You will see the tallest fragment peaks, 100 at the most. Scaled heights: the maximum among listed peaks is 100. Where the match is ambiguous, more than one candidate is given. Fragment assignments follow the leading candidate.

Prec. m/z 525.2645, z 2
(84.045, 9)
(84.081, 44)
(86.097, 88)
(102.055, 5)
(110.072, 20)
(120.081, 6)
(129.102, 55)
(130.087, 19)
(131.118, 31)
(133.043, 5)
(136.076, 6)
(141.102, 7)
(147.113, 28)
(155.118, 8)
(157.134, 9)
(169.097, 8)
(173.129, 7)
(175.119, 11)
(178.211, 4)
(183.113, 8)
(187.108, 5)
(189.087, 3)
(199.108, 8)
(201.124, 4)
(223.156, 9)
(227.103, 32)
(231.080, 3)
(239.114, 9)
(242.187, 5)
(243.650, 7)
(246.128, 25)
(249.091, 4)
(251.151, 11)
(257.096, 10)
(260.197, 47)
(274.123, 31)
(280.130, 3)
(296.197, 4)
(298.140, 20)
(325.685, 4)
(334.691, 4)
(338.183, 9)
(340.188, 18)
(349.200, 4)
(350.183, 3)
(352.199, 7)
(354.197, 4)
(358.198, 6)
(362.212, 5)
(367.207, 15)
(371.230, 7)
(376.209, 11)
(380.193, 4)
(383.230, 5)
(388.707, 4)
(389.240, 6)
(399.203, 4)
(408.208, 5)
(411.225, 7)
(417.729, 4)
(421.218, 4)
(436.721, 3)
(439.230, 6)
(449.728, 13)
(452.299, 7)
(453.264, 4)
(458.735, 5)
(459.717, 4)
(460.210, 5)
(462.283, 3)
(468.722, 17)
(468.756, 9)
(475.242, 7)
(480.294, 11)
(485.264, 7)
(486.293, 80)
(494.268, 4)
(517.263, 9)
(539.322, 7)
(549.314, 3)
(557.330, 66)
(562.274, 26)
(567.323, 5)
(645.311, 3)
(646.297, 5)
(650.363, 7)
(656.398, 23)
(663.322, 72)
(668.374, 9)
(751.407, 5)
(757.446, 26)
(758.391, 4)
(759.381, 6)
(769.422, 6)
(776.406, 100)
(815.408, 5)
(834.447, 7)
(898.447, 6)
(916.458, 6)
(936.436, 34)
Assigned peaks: 86.10: L/I immonium | 110.07: H immonium | 133.04: C(cam) immonium | 136.08: Y immonium | 175.12: y1 | 246.13: a2 | 274.12: b2 | 338.18: y2 | 380.19: y6-NH3²⁺ | 388.71: y6²⁺ | 439.23: internal LTSH | 459.72: y7-H2O²⁺ | 460.21: y7-NH3²⁺ | 468.72: y7²⁺ | 475.24: y3 | 562.27: y4 | 645.31: y5-H2O | 646.30: y5-NH3 | 663.32: y5 | 758.39: y6-H2O | 759.38: y6-NH3 | 776.41: y6 | 936.44: y7
Best candidate: LC[Carbamidomethyl]LTSHYR - almost certain
Modifications: carbamidomethylation on C2; Calculated mass: 1048.5124 Da; Precursor mass error: +1.9 ppm; Bond coverage: 7 of 7; Residues whose order the peaks leave open: none

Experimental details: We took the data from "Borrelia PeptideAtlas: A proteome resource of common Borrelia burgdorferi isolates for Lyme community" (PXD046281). Sample origin: Borreliella burgdorferi. Recorded for this sample: run type: fraction series; strain: B31-5A4; extract: total proteome, high pH reversed-phase fractionation; fraction: fraction 10.